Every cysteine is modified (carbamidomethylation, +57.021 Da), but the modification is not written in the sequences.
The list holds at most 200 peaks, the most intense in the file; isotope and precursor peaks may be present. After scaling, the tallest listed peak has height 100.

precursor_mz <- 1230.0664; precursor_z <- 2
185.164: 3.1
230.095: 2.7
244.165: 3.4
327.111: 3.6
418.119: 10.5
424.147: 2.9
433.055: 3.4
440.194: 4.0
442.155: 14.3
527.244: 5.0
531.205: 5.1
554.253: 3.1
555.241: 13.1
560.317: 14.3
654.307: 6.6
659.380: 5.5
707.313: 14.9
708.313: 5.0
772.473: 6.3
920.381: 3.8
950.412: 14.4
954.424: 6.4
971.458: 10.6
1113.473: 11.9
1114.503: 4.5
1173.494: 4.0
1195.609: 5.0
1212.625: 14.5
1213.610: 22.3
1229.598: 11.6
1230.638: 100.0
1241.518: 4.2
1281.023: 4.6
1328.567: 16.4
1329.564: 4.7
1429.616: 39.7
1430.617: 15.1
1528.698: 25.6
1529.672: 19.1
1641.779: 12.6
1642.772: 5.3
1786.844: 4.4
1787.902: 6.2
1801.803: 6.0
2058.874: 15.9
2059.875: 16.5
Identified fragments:
m/z 707.313: y6
m/z 950.412: y8
m/z 1113.473: y9
m/z 1241.518: y10
m/z 1328.567: y11
m/z 1429.616: y12
m/z 1528.698: y13
m/z 1641.779: y14
m/z 1801.803: y15
m/z 2058.874: y17
m/z 185.164: a2
m/z 418.119: PCC internal
m/z 531.205: PCCI internal
m/z 708.313: y6 iso1
m/z 1329.564: y11 iso1
m/z 1430.617: y12 iso1
m/z 1642.772: y14 iso1
m/z 2059.875: y17 iso1
Rank 1: LVTSPCCIVTSQYGWSANMER
Probability: 99%
Modifications: only the fixed ones
Chemical formula: C104H163N29O34S3
Monoisotopic mass: 2458.1079 Da
Matched intensity: 43%
From protein: HSP90A (MEDL_57432, A0A8S3UNI6)
Residues: 841-861
Protein's organism: Mytilus edulis
Neutral mass: 2458.118 Da

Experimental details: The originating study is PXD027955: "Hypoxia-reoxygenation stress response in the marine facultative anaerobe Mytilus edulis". Sample organism: Mytilus edulis. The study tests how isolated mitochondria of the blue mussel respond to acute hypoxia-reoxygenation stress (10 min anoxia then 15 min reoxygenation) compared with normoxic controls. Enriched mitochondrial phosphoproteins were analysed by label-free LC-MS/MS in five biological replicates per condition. Recorded for this sample: material: digestive gland mitochondria; extract: phosphoprotein enrichment; treatment: normoxic control. The digestion used trypsin. MS instrument: Q Exactive.